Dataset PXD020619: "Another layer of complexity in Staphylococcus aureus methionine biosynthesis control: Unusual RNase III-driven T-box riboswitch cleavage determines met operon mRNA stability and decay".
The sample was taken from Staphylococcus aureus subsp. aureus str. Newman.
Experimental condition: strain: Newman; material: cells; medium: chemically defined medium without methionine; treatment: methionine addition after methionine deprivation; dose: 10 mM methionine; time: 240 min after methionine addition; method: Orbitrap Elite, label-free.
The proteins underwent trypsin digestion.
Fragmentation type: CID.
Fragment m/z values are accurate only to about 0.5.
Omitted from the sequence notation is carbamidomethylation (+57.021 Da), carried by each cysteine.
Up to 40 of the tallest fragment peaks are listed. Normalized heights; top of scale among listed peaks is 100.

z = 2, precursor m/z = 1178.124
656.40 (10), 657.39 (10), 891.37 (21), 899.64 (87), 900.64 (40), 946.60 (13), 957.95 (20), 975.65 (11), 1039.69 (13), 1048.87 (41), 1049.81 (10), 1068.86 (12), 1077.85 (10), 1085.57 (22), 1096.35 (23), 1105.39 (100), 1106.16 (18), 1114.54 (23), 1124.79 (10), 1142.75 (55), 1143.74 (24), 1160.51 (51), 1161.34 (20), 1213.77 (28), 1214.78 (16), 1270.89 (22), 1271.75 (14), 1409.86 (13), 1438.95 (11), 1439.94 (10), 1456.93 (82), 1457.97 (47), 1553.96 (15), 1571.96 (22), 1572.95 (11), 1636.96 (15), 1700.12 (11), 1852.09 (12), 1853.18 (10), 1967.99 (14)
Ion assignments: 946.60 is y8 | 1142.75 is y10 | 1270.89 is y11 | 1456.93 is y13 | 1571.96 is y14 | 1700.12 is y15 | 957.95 is y17^2 | 656.40 is b6 | 899.64 is b8 | 1085.57 is b10 | 1213.77 is b11 | 1409.86 is b13 | 1636.96 is b15 | 1852.09 is b17 | 1048.87 is b19^2 | 1105.39 is b20^2 | 1124.79 is y10-H2O | 1438.95 is y13-H2O | 1553.96 is y14-H2O | 900.64 is b8 M+1 | 1143.74 is y10 M+1 | 1214.78 is b11 M+1 | 1271.75 is y11 M+1 | 1439.94 is y13-H2O M+1 | 1457.97 is y13 M+1 | 1572.95 is y14 M+1 | 1853.18 is b17 M+1
Best match: ALQEDVKDGEKPVNLSKDEIK
Chance of being right: 99%
Elemental formula: C101H171N27O37 | Calculated monoisotopic mass: 2354.2329 Da | Intensity explained: 76% | Bonds covered: 11 of 20 | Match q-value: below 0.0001